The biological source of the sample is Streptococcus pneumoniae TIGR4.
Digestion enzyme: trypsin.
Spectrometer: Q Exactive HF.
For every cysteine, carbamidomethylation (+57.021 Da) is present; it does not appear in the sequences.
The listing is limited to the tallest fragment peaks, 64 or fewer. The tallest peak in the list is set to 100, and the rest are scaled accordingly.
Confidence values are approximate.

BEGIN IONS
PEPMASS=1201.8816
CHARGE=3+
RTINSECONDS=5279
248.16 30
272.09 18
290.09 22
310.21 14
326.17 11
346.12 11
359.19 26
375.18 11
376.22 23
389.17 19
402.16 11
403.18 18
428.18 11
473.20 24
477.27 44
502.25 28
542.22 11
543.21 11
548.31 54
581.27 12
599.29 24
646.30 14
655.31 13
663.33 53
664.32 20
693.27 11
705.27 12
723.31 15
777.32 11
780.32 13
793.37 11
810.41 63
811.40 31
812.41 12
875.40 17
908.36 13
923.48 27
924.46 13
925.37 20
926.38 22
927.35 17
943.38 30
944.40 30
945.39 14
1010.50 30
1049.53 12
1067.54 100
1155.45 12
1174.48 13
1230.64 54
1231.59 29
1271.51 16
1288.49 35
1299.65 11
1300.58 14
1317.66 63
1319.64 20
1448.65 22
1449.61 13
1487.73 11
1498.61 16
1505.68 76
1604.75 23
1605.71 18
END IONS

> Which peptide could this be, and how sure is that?
AASNESYGYTEDPIVSSDIVGMSYGSLFDATQTK (confidence 0.99)

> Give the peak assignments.
248.16 y2+
272.09 int(SSD-H2O)
290.09 int(SSD)
310.21 int(PIV)
326.17 int(DPI)
346.12 int(TED)
359.19 y3-NH3+
376.22 y3+
402.16 int(ASNE)
473.20 b5+
477.27 y4+
542.22 b6-H2O+
543.21 b6-NH3+
548.31 y5+
646.30 y6-NH3+
663.33 y6+
705.27 b7-H2O+
723.31 b7+
780.32 b8+
793.37 y7-NH3+
810.41 y7+
923.48 y8+
925.37 b9-H2O+
943.38 b9+
1010.50 y9+
1049.53 y10-H2O+
1067.54 y10+
1155.45 b11-H2O+
1288.49 b12+
1300.58 y12-NH3+
1448.65 y13+
1498.61 b14+
1505.68 y14+
1604.75 y15+

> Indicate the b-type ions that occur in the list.
b5, b7, b8, b9, b12 and b14.

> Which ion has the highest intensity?
The peak at m/z 1067.54 belongs to y10+, i.e. the last 10 residues (GSLFDATQTK), charge 1+.